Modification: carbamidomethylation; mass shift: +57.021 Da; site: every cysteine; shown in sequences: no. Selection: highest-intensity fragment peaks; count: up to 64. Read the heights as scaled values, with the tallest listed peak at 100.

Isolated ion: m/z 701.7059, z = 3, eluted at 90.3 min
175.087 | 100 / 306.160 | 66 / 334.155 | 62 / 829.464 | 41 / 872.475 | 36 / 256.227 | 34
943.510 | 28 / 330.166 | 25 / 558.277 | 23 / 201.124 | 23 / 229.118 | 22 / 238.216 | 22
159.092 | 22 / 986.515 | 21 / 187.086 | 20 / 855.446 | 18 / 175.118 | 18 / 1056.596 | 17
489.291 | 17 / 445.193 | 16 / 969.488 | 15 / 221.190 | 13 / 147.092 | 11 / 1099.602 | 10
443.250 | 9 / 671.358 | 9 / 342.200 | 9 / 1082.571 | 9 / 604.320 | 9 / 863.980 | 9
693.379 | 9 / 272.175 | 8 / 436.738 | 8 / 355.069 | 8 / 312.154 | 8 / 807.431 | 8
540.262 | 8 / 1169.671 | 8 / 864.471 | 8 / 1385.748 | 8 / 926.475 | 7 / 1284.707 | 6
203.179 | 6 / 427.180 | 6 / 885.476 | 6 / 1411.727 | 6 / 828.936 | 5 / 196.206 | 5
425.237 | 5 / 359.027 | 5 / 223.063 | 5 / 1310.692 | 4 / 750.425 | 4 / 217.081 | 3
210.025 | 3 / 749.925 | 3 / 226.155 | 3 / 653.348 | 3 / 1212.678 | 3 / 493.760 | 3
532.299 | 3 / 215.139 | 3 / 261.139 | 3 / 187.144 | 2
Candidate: no confident match
Observed mass: 2102.096 Da

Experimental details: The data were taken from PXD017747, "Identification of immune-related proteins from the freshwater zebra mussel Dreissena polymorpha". Species sampled: Dreissena polymorpha. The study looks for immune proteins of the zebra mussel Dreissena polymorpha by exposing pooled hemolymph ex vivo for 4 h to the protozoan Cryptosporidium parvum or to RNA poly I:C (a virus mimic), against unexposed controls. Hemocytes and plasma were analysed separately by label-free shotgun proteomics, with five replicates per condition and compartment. Protease for the digest: trypsin. Spectrometer: Q Exactive HF.